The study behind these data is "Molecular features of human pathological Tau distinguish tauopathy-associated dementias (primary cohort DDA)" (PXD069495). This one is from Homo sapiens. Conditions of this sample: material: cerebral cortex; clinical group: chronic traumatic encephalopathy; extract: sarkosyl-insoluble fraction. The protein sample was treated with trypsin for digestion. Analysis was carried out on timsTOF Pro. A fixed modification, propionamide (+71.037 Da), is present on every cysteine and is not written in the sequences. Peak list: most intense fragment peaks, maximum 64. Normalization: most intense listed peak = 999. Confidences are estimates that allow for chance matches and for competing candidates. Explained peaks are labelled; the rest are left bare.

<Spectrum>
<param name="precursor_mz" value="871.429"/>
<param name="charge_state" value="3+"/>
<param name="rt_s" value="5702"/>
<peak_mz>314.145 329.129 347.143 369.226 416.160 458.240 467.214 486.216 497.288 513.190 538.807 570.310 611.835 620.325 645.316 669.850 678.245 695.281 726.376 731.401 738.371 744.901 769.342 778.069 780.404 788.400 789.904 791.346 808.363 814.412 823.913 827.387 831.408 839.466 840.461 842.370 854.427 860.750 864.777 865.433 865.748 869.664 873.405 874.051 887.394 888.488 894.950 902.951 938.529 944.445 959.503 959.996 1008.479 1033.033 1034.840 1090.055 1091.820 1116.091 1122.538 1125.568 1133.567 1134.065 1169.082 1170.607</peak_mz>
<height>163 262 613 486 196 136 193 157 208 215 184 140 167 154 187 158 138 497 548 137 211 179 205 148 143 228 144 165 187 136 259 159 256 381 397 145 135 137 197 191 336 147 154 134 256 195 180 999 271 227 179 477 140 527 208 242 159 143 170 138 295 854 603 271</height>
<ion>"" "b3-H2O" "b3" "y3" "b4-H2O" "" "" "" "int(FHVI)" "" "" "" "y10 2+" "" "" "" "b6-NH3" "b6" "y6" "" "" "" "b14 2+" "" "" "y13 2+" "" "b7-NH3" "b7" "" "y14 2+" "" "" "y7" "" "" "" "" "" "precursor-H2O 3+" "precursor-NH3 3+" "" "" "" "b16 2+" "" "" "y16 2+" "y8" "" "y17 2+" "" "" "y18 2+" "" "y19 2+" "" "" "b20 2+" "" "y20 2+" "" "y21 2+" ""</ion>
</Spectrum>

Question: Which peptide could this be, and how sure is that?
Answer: CTASNFLGTATHDFHVIVEEPPR
Chance of being right: 0.99

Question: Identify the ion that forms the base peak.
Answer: The peak at m/z 902.951 is y16 2+: the last 16 residues (GTATHDFHVIVEEPPR), charge 2+.

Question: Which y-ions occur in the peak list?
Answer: y3, y6, y7, y8, y10, y13, y14, y16, y17, y18, y19, y20 and y21.

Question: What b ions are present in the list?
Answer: b3, b6, b7, b14, b16 and b20.